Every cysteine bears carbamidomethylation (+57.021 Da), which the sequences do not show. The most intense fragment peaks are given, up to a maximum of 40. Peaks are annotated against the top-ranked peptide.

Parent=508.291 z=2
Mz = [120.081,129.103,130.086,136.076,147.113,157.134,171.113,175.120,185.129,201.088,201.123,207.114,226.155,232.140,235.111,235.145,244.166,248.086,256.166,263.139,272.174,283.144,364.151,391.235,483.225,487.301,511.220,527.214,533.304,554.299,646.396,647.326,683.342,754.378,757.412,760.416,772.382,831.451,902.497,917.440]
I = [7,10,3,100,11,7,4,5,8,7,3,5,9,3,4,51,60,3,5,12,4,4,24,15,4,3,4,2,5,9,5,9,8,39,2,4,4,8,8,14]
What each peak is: 647.33: y6, 831.45: y8, 902.50: y9, 185.13: b2, 157.13: a2, 175.12: y1, 256.17: b3, 760.42: y7, 487.30: y5
Interpretation: IAALCAGLAR
Confidence: high, 90%
Modifications: only the fixed ones; Chemical formula: C43H78N14O12S; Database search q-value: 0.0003; Precursor neutral mass: 1014.567 Da
Probably co-isolated: VYAEYFPK [z=2] - 147.11: y1, 244.17: y2, 263.14: b2, 391.24: y3, 554.30: y4, 683.34: y5, 754.38: y6, 917.44: y7

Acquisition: Material from Bombyx mori was analysed. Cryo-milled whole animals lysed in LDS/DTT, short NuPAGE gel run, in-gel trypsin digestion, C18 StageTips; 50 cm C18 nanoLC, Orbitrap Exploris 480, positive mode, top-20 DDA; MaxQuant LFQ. Peptides were produced with trypsin as the protease. The fragmentation method was HCD, and the measurements were made on Orbitrap Exploris 480.